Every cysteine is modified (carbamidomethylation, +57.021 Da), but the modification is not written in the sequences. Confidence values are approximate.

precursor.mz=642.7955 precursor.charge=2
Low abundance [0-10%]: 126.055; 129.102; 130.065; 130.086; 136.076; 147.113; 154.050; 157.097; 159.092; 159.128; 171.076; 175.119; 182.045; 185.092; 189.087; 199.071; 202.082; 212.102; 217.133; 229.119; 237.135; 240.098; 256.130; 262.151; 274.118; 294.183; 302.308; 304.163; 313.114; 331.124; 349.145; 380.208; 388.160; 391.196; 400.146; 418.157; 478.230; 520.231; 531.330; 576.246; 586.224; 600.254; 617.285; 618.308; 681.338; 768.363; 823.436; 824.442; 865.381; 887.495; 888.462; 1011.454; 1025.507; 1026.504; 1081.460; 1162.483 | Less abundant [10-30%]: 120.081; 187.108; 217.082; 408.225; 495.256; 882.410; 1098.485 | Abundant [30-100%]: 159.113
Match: SVSENSWSNFK
Probability: 0.99
Modified residues: none
Elemental formula: C56H81N15O20
Theoretical neutral mass: 1283.5782 Da
Intensity explained: 74%
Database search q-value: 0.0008
From protein: Seminal vesicle secretory protein 5 (Svs5, P30933)
Neutral mass: 1283.576 Da
Specificity: one end was not made by the enzyme
Order not fixed by the main ion series: S1-V2
Ions assigned: 147.113 y1+, 294.183 y2+, 408.225 y3+, 495.256 y4+, 681.338 y5+, 768.363 y6+, 882.410 y7+, 1011.454 y8+, 1098.485 y9+, 187.108 b2+, 129.102 y1-H2O+, 130.086 y1-NH3+, 391.196 y3-NH3+, 478.230 y4-NH3+, 865.381 y7-NH3+, 1081.460 y9-NH3+, 256.130 b3-H2O+, 159.113 a2+, 189.087 internal SE-CO, 199.071 internal SE-H2O, 202.082 internal NS, 217.082 internal SE, 274.118 internal SW, 313.114 internal SEN-H2O, 331.124 internal SEN, 388.160 internal NSW, 418.157 internal SENS, 120.081 imm. F, 159.092 imm. W

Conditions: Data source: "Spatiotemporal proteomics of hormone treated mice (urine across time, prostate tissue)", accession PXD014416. The origin of the sample is Mus musculus. Sample conditions: material: prostate; treatment: untreated; time: 8 weeks. Peptides were produced with trypsin as the protease. Mass spectrometer: Q Exactive. Fragmentation method: HCD.